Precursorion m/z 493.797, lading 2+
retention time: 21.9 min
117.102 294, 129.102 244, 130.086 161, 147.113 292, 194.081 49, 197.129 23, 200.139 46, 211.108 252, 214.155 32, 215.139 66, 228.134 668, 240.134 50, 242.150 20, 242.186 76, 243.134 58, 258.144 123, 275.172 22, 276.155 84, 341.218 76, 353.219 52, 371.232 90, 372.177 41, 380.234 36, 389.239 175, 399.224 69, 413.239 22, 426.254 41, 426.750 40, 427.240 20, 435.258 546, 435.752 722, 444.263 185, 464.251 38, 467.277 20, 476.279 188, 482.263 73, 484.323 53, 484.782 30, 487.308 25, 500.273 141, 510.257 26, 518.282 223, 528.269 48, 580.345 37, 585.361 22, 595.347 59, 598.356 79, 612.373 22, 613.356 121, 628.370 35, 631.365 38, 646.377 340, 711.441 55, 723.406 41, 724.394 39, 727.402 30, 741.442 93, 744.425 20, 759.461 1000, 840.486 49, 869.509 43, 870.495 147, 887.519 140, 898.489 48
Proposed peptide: VQLKELEK
Confidence: 0.99
Mods: none
Molecular formula: C44H79N11O14
Matched intensity: 79%
Measured neutral mass: 985.579 Da
Peaks accounted for:
129.102 → y1-H2O
130.086 → y1-NH3
147.113 → y1
200.139 → a2
211.108 → b2-NH3
214.155 → int QL-CO
215.139 → int EL-CO
228.134 → b2
242.150 → int QL
242.186 → int LK
243.134 → int EL
258.144 → y2-H2O
276.155 → y2
341.218 → b3
371.232 → y3-H2O
372.177 → int ELE
380.234 → y6^2
389.239 → y3
435.258 → y7-H2O^2
435.752 → y7-NH3^2
444.263 → y7^2
500.273 → y4-H2O
518.282 → y4
580.345 → b5-H2O
598.356 → b5
628.370 → y5-H2O
646.377 → y5
711.441 → b6
759.461 → y6
840.486 → b7
869.509 → y7-H2O
870.495 → y7-NH3
887.519 → y7

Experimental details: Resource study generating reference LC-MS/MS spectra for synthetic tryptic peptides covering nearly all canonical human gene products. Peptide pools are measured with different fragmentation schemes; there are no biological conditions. Sample details: run type: standard. Frag. method: HCD. Material: synthetic peptides.